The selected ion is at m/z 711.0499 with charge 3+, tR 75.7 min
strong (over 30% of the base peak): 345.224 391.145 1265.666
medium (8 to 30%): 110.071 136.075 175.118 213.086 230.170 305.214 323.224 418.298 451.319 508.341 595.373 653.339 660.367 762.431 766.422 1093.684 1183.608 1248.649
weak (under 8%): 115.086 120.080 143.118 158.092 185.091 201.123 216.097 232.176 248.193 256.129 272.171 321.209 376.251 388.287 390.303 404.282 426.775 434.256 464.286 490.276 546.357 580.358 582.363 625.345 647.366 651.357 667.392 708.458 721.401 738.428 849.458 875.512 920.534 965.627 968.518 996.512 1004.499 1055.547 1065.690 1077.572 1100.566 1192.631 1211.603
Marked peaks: [(451.319, "y1 +K(+304.21)"), (508.341, "y2 +G"), (595.373, "y3 +S"), (708.458, "y4 +L"), (920.534, "y6 +PD"), (490.276, "b4"), (653.339, "b5 +Y"), (766.422, "b6 +I"), (996.512, "b8 +TE"), (1211.603, "b10 +SQ"), (849.458, "b7-H2O"), (625.345, "a5"), (738.428, "a6"), (968.518, "a8"), (1183.608, "a10"), (120.080, "imm(F)"), (136.075, "imm(Y)"), (305.214, "cleaved tag")]
Putative IDs:
* RFSVYITESQPDLSGK(+304.21) | confident, 99%
Elemental formula: C89[13C]7H152N22[15N]2O30
Precursor error: -0.1 ppm
Intensity explained: 26%
Backbone bonds with an ion: 9 of 15
Neutral mass: 2130.128 Da
Residues the ladder does not order: R1-V4, T7-E8, S9-Q10, P11-D12

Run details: The sample under study is from Mus musculus. Experimental condition: material: chondrocytes; extract: total protein (unenriched); fraction: 12. For digestion, trypsin was used. Instrument = Orbitrap Fusion Lumos.